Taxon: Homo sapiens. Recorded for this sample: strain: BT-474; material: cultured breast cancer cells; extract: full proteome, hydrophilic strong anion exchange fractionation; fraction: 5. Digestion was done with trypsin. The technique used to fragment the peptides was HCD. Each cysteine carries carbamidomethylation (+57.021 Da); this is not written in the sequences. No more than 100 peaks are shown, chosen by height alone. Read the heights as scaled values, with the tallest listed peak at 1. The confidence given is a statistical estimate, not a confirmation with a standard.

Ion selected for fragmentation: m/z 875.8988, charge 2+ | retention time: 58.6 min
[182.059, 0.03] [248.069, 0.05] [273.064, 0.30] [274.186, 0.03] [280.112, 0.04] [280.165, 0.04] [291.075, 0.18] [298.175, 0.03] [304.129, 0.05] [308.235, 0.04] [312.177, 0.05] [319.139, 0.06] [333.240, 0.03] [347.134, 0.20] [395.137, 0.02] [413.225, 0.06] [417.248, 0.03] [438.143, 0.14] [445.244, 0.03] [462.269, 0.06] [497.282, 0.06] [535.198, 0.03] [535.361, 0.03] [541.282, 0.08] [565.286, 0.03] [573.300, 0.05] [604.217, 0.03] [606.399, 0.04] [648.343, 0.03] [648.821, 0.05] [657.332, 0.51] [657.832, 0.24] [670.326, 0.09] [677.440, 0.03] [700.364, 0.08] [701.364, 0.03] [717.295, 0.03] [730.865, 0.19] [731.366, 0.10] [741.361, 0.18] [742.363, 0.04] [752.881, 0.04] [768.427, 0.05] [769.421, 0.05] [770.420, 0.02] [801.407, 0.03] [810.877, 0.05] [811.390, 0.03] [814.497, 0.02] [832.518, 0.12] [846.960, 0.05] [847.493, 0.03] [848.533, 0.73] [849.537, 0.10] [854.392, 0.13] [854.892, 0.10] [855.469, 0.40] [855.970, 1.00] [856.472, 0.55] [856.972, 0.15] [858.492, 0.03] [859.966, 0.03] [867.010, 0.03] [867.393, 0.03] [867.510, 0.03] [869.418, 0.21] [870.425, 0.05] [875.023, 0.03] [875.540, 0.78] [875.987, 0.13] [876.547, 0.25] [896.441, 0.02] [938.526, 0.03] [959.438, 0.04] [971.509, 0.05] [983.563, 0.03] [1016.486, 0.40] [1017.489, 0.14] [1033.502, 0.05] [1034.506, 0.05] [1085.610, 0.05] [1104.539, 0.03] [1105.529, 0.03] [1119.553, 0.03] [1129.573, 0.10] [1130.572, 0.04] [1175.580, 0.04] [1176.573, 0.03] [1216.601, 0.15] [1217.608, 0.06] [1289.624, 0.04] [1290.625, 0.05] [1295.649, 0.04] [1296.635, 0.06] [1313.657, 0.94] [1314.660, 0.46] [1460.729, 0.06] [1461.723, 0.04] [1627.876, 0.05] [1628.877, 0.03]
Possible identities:
  [+43.0058]-SCFPSLFQAEQTHR (confident, 99%)
Chemical formula: C75H111N23O24S
Monoisotopic mass: 1749.7893 Da
Precursor mass error: -3.6 ppm
Matched intensity: 45%
Backbone bonds with an ion: 12 of 13
Protein: Protoporphyrinogen oxidase (PPOX, P50336)
Taxon: Homo sapiens
Neutral mass: 1749.783 Da
Labelled peaks: 273.06 [b2-H2O]; 280.17 [PSL-H2O internal]; 291.08 [b2]; 298.18 [PSL internal]; 312.18 [y2]; 413.23 [y3]; 438.14 [b3]; 445.24 [FPSL internal]; 535.20 [b4]; 541.28 [y4]; 565.29 [y9(2+)]; 573.30 [PSLFQ internal]; 604.22 [b5-H2O]; 648.82 [y11-NH3(2+)]; 657.33 [y11(2+)]; 657.83 [y11(2+) iso1]; 670.33 [y5]; 717.30 [b6-H2O]; 730.87 [y12(2+)]; 731.37 [y12(2+) iso1]; 741.36 [y6]; 742.36 [y6 iso1]; 810.88 [y13(2+)]; 867.39 [prec-NH3(2+)]; 869.42 [y7]; 870.43 [y7 iso1]; 1016.49 [y8]; 1017.49 [y8 iso1]; 1129.57 [y9]; 1130.57 [y9 iso1]; 1216.60 [y10]; 1217.61 [y10 iso1]; 1295.65 [y11-H2O]; 1296.64 [y11-NH3]; 1313.66 [y11]; 1314.66 [y11 iso1]; 1460.73 [y12]; 1461.72 [y12 iso1]